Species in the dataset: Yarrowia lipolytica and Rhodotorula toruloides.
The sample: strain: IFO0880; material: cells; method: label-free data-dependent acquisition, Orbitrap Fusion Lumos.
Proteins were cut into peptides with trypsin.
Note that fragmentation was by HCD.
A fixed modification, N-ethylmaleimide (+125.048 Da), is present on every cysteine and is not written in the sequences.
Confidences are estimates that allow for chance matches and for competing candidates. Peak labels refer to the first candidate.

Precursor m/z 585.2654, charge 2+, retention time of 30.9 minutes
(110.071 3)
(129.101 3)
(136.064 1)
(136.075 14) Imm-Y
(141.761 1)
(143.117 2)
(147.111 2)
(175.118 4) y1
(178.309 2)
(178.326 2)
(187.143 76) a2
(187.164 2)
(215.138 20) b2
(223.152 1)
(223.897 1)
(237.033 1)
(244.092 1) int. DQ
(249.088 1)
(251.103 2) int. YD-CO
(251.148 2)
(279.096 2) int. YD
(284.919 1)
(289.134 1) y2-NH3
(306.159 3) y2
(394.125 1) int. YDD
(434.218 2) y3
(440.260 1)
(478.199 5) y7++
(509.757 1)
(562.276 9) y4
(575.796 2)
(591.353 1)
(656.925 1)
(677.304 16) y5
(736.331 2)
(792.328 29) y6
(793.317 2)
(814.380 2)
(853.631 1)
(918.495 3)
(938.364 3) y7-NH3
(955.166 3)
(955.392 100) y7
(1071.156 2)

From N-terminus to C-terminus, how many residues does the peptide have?
It contains 9 residues.

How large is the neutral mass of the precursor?
A neutral mass of 1168.516 Da follows from (m/z − 1.00728) × 2.

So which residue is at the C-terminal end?
Arginine, R.

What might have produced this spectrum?
TLYDDQQMR (0.99)